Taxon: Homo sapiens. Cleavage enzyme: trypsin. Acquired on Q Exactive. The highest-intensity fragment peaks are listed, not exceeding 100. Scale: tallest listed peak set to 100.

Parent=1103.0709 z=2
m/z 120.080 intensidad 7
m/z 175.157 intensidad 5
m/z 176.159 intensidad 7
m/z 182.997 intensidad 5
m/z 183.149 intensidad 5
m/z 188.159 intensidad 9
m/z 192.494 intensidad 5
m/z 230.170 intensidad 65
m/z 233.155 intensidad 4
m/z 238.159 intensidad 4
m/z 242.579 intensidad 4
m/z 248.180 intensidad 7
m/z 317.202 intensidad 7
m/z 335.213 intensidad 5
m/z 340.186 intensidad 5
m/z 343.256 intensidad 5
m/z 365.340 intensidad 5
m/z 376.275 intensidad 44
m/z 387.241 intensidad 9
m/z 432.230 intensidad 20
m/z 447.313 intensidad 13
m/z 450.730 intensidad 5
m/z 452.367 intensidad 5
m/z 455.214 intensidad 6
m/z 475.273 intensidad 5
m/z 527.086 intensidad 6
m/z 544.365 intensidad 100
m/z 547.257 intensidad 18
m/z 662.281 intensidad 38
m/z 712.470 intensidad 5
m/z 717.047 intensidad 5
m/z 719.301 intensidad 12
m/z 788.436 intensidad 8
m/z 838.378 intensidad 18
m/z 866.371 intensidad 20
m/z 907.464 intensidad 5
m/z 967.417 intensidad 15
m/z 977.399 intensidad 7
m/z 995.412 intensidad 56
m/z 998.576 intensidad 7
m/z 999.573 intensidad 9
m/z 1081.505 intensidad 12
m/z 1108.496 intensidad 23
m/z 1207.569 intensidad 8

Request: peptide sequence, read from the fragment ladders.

The precursor has m/z 1103.0709 and charge 2+, which gives a neutral mass of 2204.127 Da.

We read the y series from the C-terminus, starting from water plus a proton (19.018):
y1 376.275: +357.257 = K(+229.16)
y2 447.313: +71.038 = A
y3 544.365: +97.052 = P
y5 788.436: +244.071 = perhaps D + E, or M(+15.99) + P (order unknown)
y7 998.576: +210.140 = perhaps L/I + P (order unknown)
What remains between the final y ion and the whole peptide (MH+)? 1206.56 = an unread stretch

The b series goes from the N-terminus, and its starting value is a proton (1.007):
b1 317.202: +316.195 = S with the terminal +229.16
b2 432.230: +115.028 = D
b3 547.257: +115.027 = D
b4 662.281: +115.024 = D
b5 719.301: +57.020 = G
b6 866.371: +147.070 = F
b7 995.412: +129.041 = E
b8 1108.496: +113.084 = L/I
b9 1207.569: +99.073 = V

These steps get as far as (+229.16)-SDDDGFELV[210.140 Da][244.071 Da]PAK(+229.16), leaving the gaps open. Each L may be isoleucine.

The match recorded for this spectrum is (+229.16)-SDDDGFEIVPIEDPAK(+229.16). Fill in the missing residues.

PI weighs 210.137, for the gap of 210.140.
ED weighs 244.070, for the gap of 244.071.
Total: 2204.125 Da calculated, 2204.127 Da from the precursor.

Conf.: 99%
Peak labels:
* 120.080 = imm(F)
* 230.170 = cleaved tag
* 317.202 = b1
* 340.186 = PIE internal
* 376.275 = y1
* 432.230 = b2
* 447.313 = y2
* 455.214 = PIED internal
* 544.365 = y3
* 547.257 = b3
* 662.281 = b4
* 719.301 = b5
* 788.436 = y5
* 838.378 = a6
* 866.371 = b6
* 967.417 = a7
* 977.399 = b7-H2O
* 995.412 = b7
* 998.576 = y7
* 999.573 = y7 isotope
* 1108.496 = b8
* 1207.569 = b9